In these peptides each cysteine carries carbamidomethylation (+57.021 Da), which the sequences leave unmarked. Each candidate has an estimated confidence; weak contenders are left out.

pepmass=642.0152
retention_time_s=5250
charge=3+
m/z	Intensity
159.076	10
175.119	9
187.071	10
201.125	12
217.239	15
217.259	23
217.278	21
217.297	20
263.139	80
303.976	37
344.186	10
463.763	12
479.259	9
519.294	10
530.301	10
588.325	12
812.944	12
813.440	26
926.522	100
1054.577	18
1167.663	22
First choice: ADLGGTEILQPLQHIYR [highly likely, 90%]
Mods: none; Chemical formula: C86H138N24O26; Mass error: +1.2 ppm; Intensity explained: 43%; Cleavages seen: 7 of 16; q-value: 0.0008; Protein: Zgc:92481 (vwa5a, Q66HV5); Protein positions: 359-375; Observed mass: 1923.024 Da; Order not shown by the fragments: A1-D2, G4-I8, P11-Q13, H14-Y16
Peak identities: 926.522 (y7), 1167.663 (y9), 1054.577 (y8), 463.763 (y7^2+), 812.944 (y14^2+), 588.325 (y4), 187.071 (b2), 159.076 (a2), 175.119 (y1)

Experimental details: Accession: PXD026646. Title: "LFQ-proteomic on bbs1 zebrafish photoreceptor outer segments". The sample originates from Danio rerio. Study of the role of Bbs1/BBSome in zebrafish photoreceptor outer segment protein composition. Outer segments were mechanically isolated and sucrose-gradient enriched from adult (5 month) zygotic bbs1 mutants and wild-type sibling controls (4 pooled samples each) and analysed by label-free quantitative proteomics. Sample conditions: material: photoreceptor outer segments (retina); genotype: bbs1 knockout; time: adult, 5 months; extract: sucrose gradient enriched outer segments. The peptides result from digestion with trypsin. Instrument: Q Exactive HF; fragmentation: HCD.